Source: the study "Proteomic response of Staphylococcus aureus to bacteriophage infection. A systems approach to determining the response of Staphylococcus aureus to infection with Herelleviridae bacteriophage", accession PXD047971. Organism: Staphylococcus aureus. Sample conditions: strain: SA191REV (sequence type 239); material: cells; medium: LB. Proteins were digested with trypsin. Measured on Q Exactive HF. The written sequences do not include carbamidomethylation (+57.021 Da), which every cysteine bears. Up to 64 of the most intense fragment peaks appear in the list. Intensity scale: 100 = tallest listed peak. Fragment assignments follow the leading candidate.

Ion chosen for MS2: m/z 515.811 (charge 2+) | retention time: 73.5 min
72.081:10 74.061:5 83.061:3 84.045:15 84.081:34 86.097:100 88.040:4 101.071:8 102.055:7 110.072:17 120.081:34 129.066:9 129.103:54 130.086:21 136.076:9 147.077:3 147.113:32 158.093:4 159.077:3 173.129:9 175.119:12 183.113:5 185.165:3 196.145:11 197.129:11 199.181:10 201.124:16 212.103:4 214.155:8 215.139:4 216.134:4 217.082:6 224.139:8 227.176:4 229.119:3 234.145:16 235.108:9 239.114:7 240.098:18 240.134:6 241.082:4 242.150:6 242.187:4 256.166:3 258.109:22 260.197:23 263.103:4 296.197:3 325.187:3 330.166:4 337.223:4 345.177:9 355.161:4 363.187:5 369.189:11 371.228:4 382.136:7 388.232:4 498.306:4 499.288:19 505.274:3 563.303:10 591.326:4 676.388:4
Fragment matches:
86.097  Imm-L/I
129.103  y_1-18
84.081  Imm-K-17
147.113  y_1
130.086  y_1-17
234.145  y_2
84.045  Imm-E-18
563.303  y_5
345.177  y_3-18
224.139  b_2-18
214.155  a_2
101.071  a_1
102.055  Imm-E
242.150  b_2
363.187  y_3
216.134  y_2-18
337.223  b_3-18
676.388  y_6
330.166  SIE internal
Peptide: QLLISIESK (0.99)
Formula: C46H83N11O15; Share of listed intensity explained: 49%; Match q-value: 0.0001; Taxon: Staphylococcus aureus; Neutral mass: 1029.607 Da; Residues whose order the peaks leave open: Q1-L2, S5-I6